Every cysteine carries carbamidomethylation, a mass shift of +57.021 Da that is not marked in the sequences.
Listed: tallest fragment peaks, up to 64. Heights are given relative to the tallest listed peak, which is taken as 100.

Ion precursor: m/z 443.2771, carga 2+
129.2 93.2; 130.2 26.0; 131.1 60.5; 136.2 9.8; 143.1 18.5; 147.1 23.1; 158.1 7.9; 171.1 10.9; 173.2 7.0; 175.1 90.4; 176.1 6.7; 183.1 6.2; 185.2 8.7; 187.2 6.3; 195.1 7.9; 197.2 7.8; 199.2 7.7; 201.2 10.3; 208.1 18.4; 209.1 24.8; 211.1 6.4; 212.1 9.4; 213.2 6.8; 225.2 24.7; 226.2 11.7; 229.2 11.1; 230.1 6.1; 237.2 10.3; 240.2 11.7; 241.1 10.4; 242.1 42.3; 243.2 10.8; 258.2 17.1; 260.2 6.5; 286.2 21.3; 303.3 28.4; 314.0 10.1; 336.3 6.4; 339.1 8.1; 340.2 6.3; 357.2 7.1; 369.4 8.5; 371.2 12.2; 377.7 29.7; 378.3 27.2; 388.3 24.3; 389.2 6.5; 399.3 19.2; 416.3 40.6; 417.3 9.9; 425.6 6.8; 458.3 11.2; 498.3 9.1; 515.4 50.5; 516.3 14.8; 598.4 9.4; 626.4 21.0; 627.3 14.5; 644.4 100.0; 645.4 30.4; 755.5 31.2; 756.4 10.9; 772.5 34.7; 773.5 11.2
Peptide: QLEVRIK (prob. 65%) or EQIVRIK (prob. 15%) or LQEVRIK (prob. 5%)
Precursor neutral mass: 884.540 Da
Matched peaks (best match): 147.1 y1 | 260.2 y2 | 416.3 y3 | 515.4 y4 | 258.2 y4^2 | 644.4 y5 | 242.1 b2 | 371.2 b3 | 626.4 b5 | 129.2 y1-H2O | 399.3 y3-NH3 | 498.3 y4-NH3 | 225.2 b2-NH3 | 598.4 a5 | 417.3 y3 isotope | 516.3 y4 isotope | 645.4 y5 isotope

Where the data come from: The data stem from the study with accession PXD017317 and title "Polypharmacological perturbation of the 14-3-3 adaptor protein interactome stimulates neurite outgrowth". The sample comes from Rattus norvegicus. Recorded for this sample: material: cortical neuron lysate; time: 7 days in vitro; extract: GST-14-3-3 epsilon pull-down. Digestion of the proteins employed trypsin. MS used: Orbitrap Fusion. Expect fragment mass errors of up to 0.5 m/z.